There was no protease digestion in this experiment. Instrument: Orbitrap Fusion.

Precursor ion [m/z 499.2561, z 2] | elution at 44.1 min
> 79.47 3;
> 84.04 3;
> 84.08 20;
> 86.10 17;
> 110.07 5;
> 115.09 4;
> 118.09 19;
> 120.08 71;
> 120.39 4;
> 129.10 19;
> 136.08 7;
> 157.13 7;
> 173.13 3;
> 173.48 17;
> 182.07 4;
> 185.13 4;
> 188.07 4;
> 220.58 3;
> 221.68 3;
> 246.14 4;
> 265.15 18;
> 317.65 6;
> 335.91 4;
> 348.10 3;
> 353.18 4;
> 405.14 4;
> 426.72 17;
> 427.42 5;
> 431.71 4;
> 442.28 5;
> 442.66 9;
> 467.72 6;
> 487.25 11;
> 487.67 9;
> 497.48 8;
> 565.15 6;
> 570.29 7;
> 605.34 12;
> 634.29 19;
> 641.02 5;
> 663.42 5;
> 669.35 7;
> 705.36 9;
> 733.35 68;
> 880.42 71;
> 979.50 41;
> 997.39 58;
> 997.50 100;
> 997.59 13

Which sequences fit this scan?
KTAGEM(+15.99)VFV
Estimated confidence: 98%
Other possibilities: nothing close

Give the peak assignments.
| m/z | ion |
|---|---|
| 118.09 | y1+ |
| 265.15 | y2+ |
| 487.25 | b5+ |
| 634.29 | b6+ |
| 317.65 | b6++ |
| 733.35 | b7+ |
| 880.42 | b8+ |
| 570.29 | b6-CH4SO+ |
| 669.35 | b7-CH4SO+ |
| 431.71 | b8-H2O++ |
| 705.36 | a7+ |
| 997.50 | precursor+ |
| 405.14 | internal AGEM(+15.99) |
| 84.04 | imm E-H2O |
| 84.08 | imm K-NH3 |
| 120.08 | imm F |

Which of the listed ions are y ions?
y1 and y2.